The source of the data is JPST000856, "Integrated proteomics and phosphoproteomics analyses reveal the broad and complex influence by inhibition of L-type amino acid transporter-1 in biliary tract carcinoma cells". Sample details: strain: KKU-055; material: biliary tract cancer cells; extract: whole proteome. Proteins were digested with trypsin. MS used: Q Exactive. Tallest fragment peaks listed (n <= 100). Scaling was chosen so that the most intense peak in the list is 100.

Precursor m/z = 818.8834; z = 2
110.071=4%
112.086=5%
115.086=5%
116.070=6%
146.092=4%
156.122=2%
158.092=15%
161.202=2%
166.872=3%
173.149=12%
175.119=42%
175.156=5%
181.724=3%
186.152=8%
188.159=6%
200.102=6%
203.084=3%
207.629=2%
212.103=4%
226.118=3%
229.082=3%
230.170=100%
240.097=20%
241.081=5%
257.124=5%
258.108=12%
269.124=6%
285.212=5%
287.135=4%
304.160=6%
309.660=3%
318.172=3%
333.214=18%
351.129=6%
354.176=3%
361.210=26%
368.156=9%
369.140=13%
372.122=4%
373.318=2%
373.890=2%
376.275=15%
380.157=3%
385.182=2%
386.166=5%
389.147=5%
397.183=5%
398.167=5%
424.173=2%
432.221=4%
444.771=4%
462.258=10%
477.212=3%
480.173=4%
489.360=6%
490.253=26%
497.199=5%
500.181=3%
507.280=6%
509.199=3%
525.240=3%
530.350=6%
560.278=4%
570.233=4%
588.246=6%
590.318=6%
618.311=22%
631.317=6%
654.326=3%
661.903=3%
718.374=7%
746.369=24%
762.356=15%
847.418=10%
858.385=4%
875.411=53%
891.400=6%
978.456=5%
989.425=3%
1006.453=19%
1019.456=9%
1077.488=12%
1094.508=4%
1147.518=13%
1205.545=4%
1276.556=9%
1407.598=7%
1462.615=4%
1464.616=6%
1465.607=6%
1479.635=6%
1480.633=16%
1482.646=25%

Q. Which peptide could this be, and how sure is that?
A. [TMT6plex]-MEQQEMAQQER
Confidence in the match: almost certain, 99%

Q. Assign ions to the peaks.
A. [(112.086, "imm R-NH3"), (158.092, "y1-NH3"), (175.119, "y1"), (200.102, "int. AQ"), (203.084, "int. MA"), (230.170, "tag ion"), (240.097, "int. EQ-H2O"), (257.124, "int. QQ"), (258.108, "int. EQ"), (287.135, "y2-NH3"), (304.160, "y2"), (333.214, "a1"), (361.210, "b1"), (368.156, "int. EQQ-H2O"), (386.166, "int. EQQ"), (389.147, "int. QEM"), (432.221, "y3"), (462.258, "a2"), (490.253, "b2"), (560.278, "y4"), (590.318, "a3"), (618.311, "b3"), (631.317, "y5"), (718.374, "a4"), (746.369, "b4"), (762.356, "y6"), (847.418, "a5"), (858.385, "b5-NH3"), (875.411, "b5"), (891.400, "y7"), (978.456, "a6"), (989.425, "b6-NH3"), (1006.453, "b6"), (1019.456, "y8"), (1077.488, "b7"), (1147.518, "y9"), (1205.545, "b8"), (1276.556, "y10")]

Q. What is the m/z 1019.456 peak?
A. Ion: y8. m/z: 1019.456. Corresponds to the last 8 residues (QEMAQQER), charge 1+.